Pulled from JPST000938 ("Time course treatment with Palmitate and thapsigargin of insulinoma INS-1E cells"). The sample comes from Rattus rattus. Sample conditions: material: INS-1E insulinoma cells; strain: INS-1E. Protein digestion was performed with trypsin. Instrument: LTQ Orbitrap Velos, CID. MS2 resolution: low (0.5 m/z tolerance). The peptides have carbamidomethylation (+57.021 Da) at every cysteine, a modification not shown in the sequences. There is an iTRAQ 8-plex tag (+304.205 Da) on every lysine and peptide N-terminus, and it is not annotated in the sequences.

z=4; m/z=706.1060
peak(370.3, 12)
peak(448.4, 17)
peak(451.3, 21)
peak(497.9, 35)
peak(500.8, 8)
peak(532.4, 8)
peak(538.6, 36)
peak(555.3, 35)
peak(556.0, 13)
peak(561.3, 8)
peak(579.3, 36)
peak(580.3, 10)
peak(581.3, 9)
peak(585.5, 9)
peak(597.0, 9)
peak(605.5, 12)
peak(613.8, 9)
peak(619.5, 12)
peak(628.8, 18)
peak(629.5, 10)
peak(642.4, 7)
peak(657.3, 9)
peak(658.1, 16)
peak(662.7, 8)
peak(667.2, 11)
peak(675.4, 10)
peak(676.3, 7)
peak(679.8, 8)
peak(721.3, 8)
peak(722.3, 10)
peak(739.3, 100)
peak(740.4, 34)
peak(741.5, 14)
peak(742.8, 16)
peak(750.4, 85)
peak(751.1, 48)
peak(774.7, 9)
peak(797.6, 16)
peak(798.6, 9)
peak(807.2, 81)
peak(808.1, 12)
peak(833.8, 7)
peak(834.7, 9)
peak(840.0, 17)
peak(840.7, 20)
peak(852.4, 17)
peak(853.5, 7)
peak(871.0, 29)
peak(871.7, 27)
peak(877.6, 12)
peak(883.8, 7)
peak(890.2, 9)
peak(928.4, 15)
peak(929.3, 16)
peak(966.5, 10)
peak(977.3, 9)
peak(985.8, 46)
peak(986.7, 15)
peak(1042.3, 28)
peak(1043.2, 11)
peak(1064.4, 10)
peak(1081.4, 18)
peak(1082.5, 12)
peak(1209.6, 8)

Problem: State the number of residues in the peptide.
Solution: 18 amino acid residues.

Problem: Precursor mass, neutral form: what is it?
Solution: It comes to 2820.395 Da, via (m/z − 1.00728) × 4.

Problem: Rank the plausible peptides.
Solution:
1) SAKVDFDQLQDNLCQM[Oxidation]ER (0.99)

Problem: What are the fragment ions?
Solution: 370.3: y5++, 448.4: b3++, 451.3: y3, 497.9: b4++, 555.3: b5++, 561.3: y4-H2O, 579.3: y4, 580.3: y4 13C, 605.5: y9++, 721.3: y5-H2O, 722.3: y5-NH3, 739.3: y5, 740.4: y5 13C, 750.4: b8++, 807.2: b9++, 852.4: y6, 853.5: y6 13C, 871.0: b10++, 877.6: b3-H2O, 966.5: y7, 985.8: b12++, 1042.3: b13++, 1064.4: y8-NH3, 1081.4: y8, 1082.5: y8 13C, 1209.6: y9

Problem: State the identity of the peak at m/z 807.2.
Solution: m/z 807.2: b9++, the first 9 residues (SAKVDFDQL), charge 2+.